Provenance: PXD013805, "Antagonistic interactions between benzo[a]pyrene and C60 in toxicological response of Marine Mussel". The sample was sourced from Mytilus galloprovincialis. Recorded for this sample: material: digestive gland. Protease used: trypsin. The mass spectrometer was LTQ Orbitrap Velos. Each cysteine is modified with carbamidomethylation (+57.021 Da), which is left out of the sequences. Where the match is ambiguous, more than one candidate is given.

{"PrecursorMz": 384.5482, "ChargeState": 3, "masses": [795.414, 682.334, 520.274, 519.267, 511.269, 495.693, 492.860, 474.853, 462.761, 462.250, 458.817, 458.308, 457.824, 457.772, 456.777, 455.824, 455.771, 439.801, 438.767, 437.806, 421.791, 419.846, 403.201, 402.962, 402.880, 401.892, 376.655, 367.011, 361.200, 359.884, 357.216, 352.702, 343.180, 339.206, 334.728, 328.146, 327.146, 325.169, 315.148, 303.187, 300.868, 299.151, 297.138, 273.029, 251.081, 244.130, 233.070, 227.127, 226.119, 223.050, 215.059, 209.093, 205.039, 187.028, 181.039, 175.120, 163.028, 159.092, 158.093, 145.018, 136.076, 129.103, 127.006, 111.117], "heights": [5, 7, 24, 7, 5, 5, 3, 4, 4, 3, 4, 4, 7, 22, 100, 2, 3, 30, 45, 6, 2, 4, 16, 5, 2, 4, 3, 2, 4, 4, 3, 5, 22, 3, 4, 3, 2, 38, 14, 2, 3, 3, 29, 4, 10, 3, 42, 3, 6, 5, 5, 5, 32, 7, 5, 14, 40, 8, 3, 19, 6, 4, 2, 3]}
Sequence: LDKLYGTWR
Reliability: probable, 90%
Not ruled out: -
PTMs: none | Formula: C54H82N14O14 | Calculated mass: 1150.6135 Da | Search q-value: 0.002 | Protein match: Large subunit ribosomal protein L4e (MGAL_10B017633, A0A8B6BT14) | Organism: Mytilus galloprovincialis
Fragment assignments: 175.120 (y1), 159.092 (immonium W), 519.267 (y4), 682.334 (y5), 136.076 (immonium Y), 795.414 (y6), 361.200 (y2), 462.250 (y3), 158.093 (y1-NH3), 357.216 (b3), 339.206 (b3-H2O)